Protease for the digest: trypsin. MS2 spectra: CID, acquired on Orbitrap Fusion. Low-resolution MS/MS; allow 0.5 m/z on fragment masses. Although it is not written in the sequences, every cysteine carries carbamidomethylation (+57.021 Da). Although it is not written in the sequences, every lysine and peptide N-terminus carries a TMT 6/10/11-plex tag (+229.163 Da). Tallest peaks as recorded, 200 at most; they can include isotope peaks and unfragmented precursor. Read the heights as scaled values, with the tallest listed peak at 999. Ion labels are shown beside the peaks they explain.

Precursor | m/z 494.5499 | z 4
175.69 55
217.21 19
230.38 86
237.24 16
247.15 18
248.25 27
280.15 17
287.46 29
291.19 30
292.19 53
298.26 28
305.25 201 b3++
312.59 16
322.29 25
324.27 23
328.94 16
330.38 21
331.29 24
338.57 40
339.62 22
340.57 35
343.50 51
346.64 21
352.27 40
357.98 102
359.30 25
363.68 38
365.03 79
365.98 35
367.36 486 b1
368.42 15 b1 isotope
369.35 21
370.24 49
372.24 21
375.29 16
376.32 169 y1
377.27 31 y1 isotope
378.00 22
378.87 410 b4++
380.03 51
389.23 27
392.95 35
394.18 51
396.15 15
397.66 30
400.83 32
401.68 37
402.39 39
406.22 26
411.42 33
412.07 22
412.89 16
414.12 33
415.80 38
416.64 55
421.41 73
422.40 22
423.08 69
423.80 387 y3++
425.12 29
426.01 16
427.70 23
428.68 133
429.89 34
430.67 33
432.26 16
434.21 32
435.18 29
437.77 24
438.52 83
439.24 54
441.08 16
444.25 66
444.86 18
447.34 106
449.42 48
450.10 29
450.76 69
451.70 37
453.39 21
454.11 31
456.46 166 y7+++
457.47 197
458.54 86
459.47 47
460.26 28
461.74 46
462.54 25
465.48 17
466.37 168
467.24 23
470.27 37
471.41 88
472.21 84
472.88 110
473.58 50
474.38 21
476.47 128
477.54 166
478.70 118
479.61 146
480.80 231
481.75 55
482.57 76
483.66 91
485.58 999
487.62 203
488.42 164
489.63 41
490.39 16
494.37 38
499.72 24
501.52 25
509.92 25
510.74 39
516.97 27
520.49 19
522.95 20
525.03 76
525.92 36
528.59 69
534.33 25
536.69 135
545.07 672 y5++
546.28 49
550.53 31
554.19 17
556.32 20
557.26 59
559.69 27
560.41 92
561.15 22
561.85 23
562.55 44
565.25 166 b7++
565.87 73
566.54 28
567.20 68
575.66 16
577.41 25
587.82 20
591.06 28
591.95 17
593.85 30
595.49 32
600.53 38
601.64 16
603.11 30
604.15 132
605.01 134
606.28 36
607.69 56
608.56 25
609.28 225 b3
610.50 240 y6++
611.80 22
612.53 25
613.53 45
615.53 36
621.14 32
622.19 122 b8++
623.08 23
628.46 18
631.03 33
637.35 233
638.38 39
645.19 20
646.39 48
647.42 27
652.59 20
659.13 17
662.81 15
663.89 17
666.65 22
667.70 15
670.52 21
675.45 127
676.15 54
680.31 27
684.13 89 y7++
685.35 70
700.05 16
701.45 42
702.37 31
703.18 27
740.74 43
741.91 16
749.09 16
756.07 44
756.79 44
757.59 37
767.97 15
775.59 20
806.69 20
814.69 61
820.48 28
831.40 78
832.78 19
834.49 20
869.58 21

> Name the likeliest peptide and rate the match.
* HLEFMNQLKK 0.99

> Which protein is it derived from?
Kinesin light chain 1 (KLC1, Q07866), residues 147 to 156.